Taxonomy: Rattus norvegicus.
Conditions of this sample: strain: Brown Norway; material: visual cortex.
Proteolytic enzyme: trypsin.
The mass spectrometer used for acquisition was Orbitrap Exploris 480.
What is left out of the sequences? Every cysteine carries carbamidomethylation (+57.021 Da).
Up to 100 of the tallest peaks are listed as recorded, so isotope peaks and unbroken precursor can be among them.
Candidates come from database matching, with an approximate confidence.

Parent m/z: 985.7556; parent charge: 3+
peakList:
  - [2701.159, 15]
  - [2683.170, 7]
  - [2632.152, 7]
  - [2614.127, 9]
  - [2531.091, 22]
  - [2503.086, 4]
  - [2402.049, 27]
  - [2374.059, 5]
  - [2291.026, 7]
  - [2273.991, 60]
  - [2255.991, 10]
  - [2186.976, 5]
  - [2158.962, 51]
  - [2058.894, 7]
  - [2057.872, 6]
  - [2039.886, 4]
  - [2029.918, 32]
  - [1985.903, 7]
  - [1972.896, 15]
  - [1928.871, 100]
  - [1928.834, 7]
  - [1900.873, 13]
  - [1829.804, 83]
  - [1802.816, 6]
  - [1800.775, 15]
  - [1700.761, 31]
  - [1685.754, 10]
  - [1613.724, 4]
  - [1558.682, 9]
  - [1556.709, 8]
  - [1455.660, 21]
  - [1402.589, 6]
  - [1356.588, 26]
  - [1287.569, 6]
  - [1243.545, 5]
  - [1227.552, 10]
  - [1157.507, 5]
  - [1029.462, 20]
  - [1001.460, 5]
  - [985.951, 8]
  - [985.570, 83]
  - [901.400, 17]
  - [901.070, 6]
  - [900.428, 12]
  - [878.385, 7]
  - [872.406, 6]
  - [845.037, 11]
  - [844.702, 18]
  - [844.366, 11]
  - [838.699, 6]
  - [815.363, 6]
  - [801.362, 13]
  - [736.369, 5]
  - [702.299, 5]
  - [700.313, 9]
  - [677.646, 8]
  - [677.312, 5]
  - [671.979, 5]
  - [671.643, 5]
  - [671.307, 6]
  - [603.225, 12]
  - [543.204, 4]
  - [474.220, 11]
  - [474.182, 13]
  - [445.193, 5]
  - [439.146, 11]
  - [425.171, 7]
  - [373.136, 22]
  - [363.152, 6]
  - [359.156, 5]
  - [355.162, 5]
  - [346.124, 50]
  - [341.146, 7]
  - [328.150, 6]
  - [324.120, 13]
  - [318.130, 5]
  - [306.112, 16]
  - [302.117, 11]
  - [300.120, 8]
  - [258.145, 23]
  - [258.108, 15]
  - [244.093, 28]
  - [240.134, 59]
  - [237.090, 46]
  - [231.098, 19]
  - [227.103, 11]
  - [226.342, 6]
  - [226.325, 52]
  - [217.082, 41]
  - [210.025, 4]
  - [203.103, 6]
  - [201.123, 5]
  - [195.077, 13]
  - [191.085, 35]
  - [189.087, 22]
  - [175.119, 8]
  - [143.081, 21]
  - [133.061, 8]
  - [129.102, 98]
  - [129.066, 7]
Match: SEEKPETVEEEDRAAEVTEDQETSMS
Match probability: 99%
Could also be: none close
Modified residues: none
Bond coverage: 20 of 25
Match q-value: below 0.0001
Species: Rattus norvegicus
Measured neutral mass: 2954.245 Da
Assignments: b17 (1928.87), b16 (1829.80), b20 (2273.99), internal EK-18 (240.13), b19 (2158.96), b3 (346.12), y2 (237.09), b2 (217.08), b18 (2029.92), b15 (1700.76), internal DQ (244.09), b21 (2402.05), internal EK (258.15), b22 (2531.09), internal EDQ (373.14), a2 (189.09), internal AA (143.08), internal ET (231.10), y3-18 (306.11), internal QE (258.11), b24-18 (2701.16), b7 (801.36), internal TEDQ (474.18), y3 (324.12), a17 (1900.87), b8 (900.43), b4 (474.22), internal PE (227.10), b20-18 (2255.99), b23-18 (2614.13), b6 (700.31), b13 (1558.68), y4 (425.17), b23 (2632.15), internal QET-18 (341.15), internal PET (328.15), b14^2+ (815.36), b11 (1287.57), internal ET-28 (203.10), b12 (1402.59), a21 (2374.06), a3 (318.13), internal VTED (445.19), internal QET (359.16), internal TV (201.12), a22 (2503.09)